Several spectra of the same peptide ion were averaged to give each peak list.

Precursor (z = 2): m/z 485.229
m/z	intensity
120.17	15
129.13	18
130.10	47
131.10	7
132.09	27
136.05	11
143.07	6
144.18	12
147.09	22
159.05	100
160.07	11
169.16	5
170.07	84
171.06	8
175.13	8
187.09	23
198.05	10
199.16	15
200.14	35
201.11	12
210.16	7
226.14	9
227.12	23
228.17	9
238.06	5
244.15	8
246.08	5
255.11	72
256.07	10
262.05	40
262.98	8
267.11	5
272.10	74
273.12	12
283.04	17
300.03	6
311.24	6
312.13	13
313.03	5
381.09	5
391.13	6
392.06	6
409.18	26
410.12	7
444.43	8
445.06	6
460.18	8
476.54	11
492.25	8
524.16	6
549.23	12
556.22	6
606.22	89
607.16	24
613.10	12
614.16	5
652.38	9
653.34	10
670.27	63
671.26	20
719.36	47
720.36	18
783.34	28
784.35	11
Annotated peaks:
* 147.09 = y1 +K
* 262.05 = y2 +D
* 409.18 = y3 +F
* 556.22 = y4 +M[Oxidation]
* 613.10 = y5 +G
* 670.27 = y6 +G
* 783.34 = y7 +L
* 300.03 = b2 +WL
* 129.13 = y1-18
* 130.10 = y1-17
* 244.15 = y2-18
* 391.13 = y3-18
* 272.10 = a2
* 120.17 = imm(F)
* 410.12 = y3 isotope
* 614.16 = y5 isotope
* 671.26 = y6 isotope
* 784.35 = y7 isotope
Best candidate: WLGGM[Oxidation]FDK
Chance of being right: 99%
Modified residues: oxidation on M5 | Intensity explained: 33% | Bond coverage: 7 of 7

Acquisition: This sample is of Zea mays origin. The method of fragmentation was HCD. Expect fragment mass errors of up to 0.5 m/z.